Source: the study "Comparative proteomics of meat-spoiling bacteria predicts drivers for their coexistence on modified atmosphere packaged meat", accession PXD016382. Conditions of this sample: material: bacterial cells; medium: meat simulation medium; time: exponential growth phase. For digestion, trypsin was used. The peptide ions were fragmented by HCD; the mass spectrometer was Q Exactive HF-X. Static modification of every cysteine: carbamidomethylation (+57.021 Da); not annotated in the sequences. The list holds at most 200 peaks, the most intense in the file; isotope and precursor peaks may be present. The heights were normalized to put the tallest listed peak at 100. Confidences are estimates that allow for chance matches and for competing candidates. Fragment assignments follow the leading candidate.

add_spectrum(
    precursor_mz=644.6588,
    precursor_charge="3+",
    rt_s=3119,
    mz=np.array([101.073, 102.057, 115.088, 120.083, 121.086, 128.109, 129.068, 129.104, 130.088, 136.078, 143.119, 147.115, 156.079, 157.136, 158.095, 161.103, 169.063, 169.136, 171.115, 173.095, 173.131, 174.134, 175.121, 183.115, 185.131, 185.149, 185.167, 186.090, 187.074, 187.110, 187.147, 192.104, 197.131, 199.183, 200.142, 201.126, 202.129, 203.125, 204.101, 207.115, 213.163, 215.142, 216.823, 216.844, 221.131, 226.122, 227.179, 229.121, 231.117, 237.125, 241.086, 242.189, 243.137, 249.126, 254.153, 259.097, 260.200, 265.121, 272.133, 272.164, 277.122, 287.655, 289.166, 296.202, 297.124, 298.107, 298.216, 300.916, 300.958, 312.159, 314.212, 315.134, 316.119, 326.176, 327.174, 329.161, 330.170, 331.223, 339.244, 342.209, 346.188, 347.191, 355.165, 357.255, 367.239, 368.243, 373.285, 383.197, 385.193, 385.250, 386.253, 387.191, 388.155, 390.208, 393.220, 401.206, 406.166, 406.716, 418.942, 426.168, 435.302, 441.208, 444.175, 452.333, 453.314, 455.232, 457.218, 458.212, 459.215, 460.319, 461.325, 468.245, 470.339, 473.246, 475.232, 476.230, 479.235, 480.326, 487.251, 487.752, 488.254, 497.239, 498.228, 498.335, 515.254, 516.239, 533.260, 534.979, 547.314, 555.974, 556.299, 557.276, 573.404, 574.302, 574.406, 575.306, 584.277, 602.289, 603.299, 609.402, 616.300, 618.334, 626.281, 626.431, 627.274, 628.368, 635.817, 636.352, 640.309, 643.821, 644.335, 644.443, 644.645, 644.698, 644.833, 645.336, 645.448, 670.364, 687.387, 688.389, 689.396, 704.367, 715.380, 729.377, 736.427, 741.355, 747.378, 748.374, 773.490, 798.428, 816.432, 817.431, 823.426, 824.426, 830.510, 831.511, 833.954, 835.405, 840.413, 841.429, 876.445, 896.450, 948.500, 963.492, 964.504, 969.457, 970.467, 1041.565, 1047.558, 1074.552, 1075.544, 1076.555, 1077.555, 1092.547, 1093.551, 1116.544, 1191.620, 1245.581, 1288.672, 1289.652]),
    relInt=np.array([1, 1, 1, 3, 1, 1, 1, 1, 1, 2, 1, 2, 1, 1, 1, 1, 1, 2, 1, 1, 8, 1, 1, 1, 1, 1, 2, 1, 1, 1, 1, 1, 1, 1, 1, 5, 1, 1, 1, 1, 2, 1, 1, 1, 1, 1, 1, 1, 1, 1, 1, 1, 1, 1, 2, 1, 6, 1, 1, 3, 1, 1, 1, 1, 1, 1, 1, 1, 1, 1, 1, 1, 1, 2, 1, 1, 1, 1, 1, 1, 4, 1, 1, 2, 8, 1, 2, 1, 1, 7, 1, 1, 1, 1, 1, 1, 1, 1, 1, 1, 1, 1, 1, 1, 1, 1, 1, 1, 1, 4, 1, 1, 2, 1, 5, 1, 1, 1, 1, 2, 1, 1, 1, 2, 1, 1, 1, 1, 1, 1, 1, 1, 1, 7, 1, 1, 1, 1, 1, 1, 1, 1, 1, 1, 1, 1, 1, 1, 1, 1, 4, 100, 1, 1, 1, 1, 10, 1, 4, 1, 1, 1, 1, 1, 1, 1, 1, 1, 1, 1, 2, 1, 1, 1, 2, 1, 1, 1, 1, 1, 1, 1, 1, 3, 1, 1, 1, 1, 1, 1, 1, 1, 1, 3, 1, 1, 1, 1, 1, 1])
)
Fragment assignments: y1 +R at 175.121; y2 +N at 289.166; y3 +G at 346.188; y4 +E at 475.232; y5 +V at 574.302; y5²⁺ at 287.655; y6 +I at 687.387; y7 +E at 816.432; y9 +EF at 1092.547; y10 +V at 1191.620; y11 +P at 1288.672; b2 +TL at 215.142; b3 +D at 330.170; b4 +E at 459.215; b5 +G at 516.239; b7 +QP at 741.355; b8 +V at 840.413; b9 +E at 969.457; b10 +F at 1116.544; b11 +E at 1245.581; y1-NH3 at 158.095; y3-NH3 at 329.161; y4-H2O at 457.218; y5-NH3 at 557.276; y6-NH3 at 670.364; y7-H2O at 798.428; y8-H2O²⁺ at 473.246; b2-H2O at 197.131; b3-H2O at 312.159; b4-H2O at 441.208; b5-H2O at 498.228; b6-H2O at 626.281; b6-NH3 at 627.274; a2 at 187.147; int. EGQ-H2O at 297.124; int. EGQ at 315.134; int. PVE at 326.176; int. EIV at 342.209; int. EFE-H2O at 388.155; int. FEI at 390.208; int. EFE at 406.166; int. PVEFE at 602.289; int. PVEFEI at 715.380; Imm-Q at 101.073; Imm-E at 102.057; Imm-F at 120.083; Imm-F iso1 at 121.086; y3 iso1 at 347.191; y5 iso1 at 575.306; y6 iso1 at 688.389; y6 iso2 at 689.396; y7 iso1 at 817.431; b9 iso1 at 970.467; y9 iso1 at 1093.551
Interpretation: TLDEGQPVEFEIVEGNR, probability 99%
Modified residues: none
Monoisotopic mass: 1930.9272 Da
Mass error: +14.1 ppm
Explained intensity: 19%
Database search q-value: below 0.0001
Protein's organism: Carnobacterium maltaromaticum